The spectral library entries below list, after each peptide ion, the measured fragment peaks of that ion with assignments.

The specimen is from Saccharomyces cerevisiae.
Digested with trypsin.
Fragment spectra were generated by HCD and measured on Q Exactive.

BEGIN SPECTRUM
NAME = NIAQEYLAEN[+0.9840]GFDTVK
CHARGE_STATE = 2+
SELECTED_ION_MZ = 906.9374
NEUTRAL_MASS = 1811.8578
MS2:
(129.103 0.09) y1-H2O
(147.113 0.15) y1
(155.118 0.10)
(159.092 0.09)
(183.113 0.12)
(200.103 0.20) int(AQ)
(200.140 1.00) a2
(228.134 0.77) b2
(246.182 0.15) y2
(258.109 0.11) int(QE)
(299.171 0.38) b3
(329.147 0.20) int(AQE)
(347.229 0.11) y3
(383.192 0.10)
(389.182 0.13)
(393.250 0.64)
(401.204 0.44)
(421.173 0.09) int(QEY)
(427.230 0.15) b4
(447.260 0.08)
(486.292 0.13)
(488.250 0.10)
(496.278 0.17)
(506.334 0.52)
(514.288 0.44)
(530.261 0.24)
(548.276 0.22)
(556.274 0.20) b5
(609.327 0.08) y5
(621.364 0.14)
(629.326 0.09)
(633.354 0.16)
(643.344 0.33)
(647.342 0.21)
(661.356 0.73)
(666.346 0.43) y6
(706.373 0.26)
(719.335 0.16) b6
(734.448 0.16)
(742.404 0.11)
(748.849 0.10) y13-H2O++
(749.351 0.10) y13-NH3++
(760.427 0.39)
(775.259 0.11)
(777.390 0.16)
(781.373 0.63) y7
(793.388 0.16)
(817.311 0.11)
(832.418 0.08) b7
(861.336 0.09)
(878.366 0.14)
(888.348 0.14)
(892.406 0.13) y8-H2O
(897.912 0.10)
(910.414 0.41) y8
(981.453 0.98) y9
(1094.535 0.62) y10
(1257.604 0.56) y11
(1368.637 0.12) y12-H2O
(1386.646 0.42) y12
(1497.709 0.17)
(1498.692 0.10)
(1514.697 0.20) y13
(1585.745 0.38) y14
END SPECTRUM
P(correct): 0.99

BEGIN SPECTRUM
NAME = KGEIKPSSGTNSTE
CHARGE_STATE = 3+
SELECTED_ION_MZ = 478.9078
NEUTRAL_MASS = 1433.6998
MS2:
(102.056 0.28) imm(E)
(110.072 0.09)
(120.081 0.06)
(125.071 0.05)
(129.103 0.80)
(130.050 0.36) y1-H2O
(130.087 0.09)
(147.113 0.18)
(148.061 1.00) y1
(148.072 0.05)
(153.066 0.05)
(159.076 0.06)
(171.076 0.05)
(186.124 0.07) b2
(187.145 0.06)
(204.134 0.12)
(231.097 0.09) y2-H2O
(249.108 0.25) y2
(251.150 0.07)
(258.146 0.06)
(267.112 0.06)
(276.156 0.05)
(300.119 0.11)
(315.167 0.07) b3
(333.156 0.06)
(375.198 0.05)
(390.204 0.16)
(392.229 0.08)
(397.200 0.05)
(400.257 0.07) a4
(402.877 0.09)
(408.549 0.05)
(408.880 0.08)
(412.542 0.06)
(428.251 0.23) b4
(446.223 0.11)
(446.726 0.21)
(451.266 0.11)
(455.553 0.07)
(460.897 0.07)
(461.254 0.51)
(462.236 0.75)
(466.903 0.12)
(471.247 0.07)
(484.263 0.15) b10-H2O++
(493.268 0.10) b10++
(501.783 0.08)
(541.285 0.06) b11-H2O++
(541.777 0.08) b11-NH3++
(550.290 0.20) b11++
(556.346 0.13) b5
(558.282 0.06)
(575.798 0.08)
(576.295 0.09)
(579.808 0.08)
(584.803 0.27) b12-H2O++
(593.805 0.06) b12++
(617.807 0.05)
(625.320 0.07)
(626.815 0.05)
(635.812 0.05) b13-NH3++
(668.834 0.09)
(707.345 0.07)
(741.310 0.08)
END SPECTRUM
P(correct): 0.99

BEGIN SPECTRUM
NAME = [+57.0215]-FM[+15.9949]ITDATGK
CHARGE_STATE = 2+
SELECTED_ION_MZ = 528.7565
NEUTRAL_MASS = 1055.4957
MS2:
(74.061 0.03) imm(T)
(75.056 0.04)
(84.045 0.03)
(84.082 0.10) imm(K-NH3)
(86.097 0.41) imm(L/I)
(87.056 0.03)
(88.040 0.02) imm(D)
(101.071 0.03)
(110.072 0.08)
(115.087 0.08)
(120.081 0.15) imm(F)
(129.103 0.17) y1-H2O
(130.087 0.07) y1-NH3
(132.081 0.09)
(136.076 0.07)
(143.082 0.05)
(147.113 0.12) y1
(157.134 0.02)
(158.093 0.02)
(159.092 0.03)
(173.128 0.02)
(175.119 0.03)
(177.102 1.00) a1
(183.113 0.02)
(186.124 0.04) y2-H2O
(187.124 0.02)
(201.123 0.03)
(204.135 0.18) y2
(214.086 0.71)
(215.120 0.04)
(221.128 0.02)
(228.135 0.03)
(243.113 0.04)
(260.140 0.24)
(261.155 0.02)
(268.166 0.02)
(269.168 0.03)
(278.084 0.07)
(288.134 0.04) y6-NH3++
(305.182 0.11) y3
(307.111 0.09)
(352.133 0.26) b2
(354.259 0.03)
(376.220 0.17) y4
(392.200 0.03)
(465.215 0.04) b3
(474.246 0.35)
(488.245 0.03)
(491.246 0.10) y5
(496.756 0.24) p-CH4SO++
(506.245 0.05)
(521.244 0.03)
(574.283 0.03) y6-H2O
(592.294 0.38) y6
(615.325 0.03)
(617.291 0.02) b5-CH4SO
(681.295 0.03) b5
(687.368 0.04) y7-H2O
(705.378 0.63) y7
(707.325 0.03)
(719.364 0.03)
(762.397 0.02)
(788.415 0.17) y8-CH4SO
(852.413 0.17) y8
END SPECTRUM
P(correct): 0.85

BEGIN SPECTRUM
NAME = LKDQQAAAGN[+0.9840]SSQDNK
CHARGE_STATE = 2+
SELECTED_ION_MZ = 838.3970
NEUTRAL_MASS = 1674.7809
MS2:
(129.102 1.00) y1-H2O
(147.113 0.13) y1
(242.186 0.33) b2
(244.130 0.10) y2-NH3
(261.156 0.60) y2
(262.151 0.36)
(357.215 0.22) b3
(372.150 0.08) int(DQQ)
(376.185 0.21) y3
(377.180 0.11)
(400.183 0.12)
(443.189 0.14) int(DQQA)
(485.271 0.11) b4
(514.226 0.12)
(591.275 0.10) y5
(596.303 0.18) b5-NH3
(613.334 0.18) b5
(667.339 0.08) b6-NH3
(678.305 0.81) y6
(684.368 0.31) b6
(695.538 0.08)
(696.476 0.09)
(701.758 0.11)
(719.918 0.08)
(734.829 0.10)
(741.586 0.12)
(743.044 0.08)
(752.219 0.08)
(752.452 0.18)
(755.407 0.31) b7
(767.788 0.11)
(774.650 0.10)
(781.435 0.08)
(781.856 0.25) y15++
(784.648 0.07)
(788.501 0.11)
(793.333 0.22) y7
(819.877 0.08)
(820.368 0.10)
(820.870 0.15)
(826.442 0.35) b8
(828.390 0.08)
(828.890 0.39)
(829.390 0.80) p-H2O++
(850.354 0.78) y8
(860.837 0.08)
(860.984 0.09)
(883.463 0.10) b9
(921.390 0.66) y9
(975.407 0.09) y10-NH3
(992.430 0.69) y10
(993.420 0.23)
(998.491 0.43) b10
(1063.467 0.64) y11
(1173.529 0.07)
(1174.490 0.20) y12-NH3
(1191.527 0.16) y12
(1300.607 0.10) b13
(1302.555 0.14) y13-NH3
(1319.574 0.10) y13
(1396.617 0.07)
(1415.643 0.31) b14
(1434.613 0.48) y14
(1530.673 0.08)
END SPECTRUM
P(correct): 0.99